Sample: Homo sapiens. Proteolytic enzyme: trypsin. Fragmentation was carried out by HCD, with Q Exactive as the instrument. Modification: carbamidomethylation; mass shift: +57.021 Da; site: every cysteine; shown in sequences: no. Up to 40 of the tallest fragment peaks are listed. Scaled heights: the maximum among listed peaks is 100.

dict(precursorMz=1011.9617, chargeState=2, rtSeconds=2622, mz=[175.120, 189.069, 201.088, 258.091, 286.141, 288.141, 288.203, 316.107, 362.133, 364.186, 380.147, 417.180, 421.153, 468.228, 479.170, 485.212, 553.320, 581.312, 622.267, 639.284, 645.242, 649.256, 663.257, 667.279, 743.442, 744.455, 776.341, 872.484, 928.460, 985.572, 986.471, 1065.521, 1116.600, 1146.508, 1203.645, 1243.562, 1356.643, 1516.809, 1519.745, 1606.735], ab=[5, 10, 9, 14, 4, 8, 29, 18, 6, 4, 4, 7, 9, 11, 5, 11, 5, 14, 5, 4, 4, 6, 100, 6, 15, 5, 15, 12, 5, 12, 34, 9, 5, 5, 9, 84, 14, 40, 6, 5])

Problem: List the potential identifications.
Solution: MGVESYLPCPLLPSYHC
Certainty: almost certain

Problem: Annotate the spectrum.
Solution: 316.107 (y2); 479.170 (y3); 663.257 (y5); 776.341 (y6); 986.471 (y8); 1146.508 (y9); 1243.562 (y10); 1356.643 (y11); 1606.735 (y13); 189.069 (b2); 288.141 (b3); 417.180 (b4); 667.279 (b6); 645.242 (y5-H2O); 639.284 (a6); 258.091 (internal PC); 286.141 (internal GVE); 362.133 (internal ESY-H2O); 364.186 (internal SYL); 380.147 (internal ESY); 468.228 (internal LPCP); 485.212 (internal PSYH); 581.312 (internal PCPLL)

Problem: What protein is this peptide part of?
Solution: Prolyl hydroxylase EGLN2 (EGLN2, Q96KS0), residues 34 to 50.

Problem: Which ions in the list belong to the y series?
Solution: y2, y3, y5, y6, y8, y9, y10, y11 and y13.

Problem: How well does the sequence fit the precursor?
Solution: Compared with the calculated m/z (1011.9597), the error amounts to +1.9 ppm.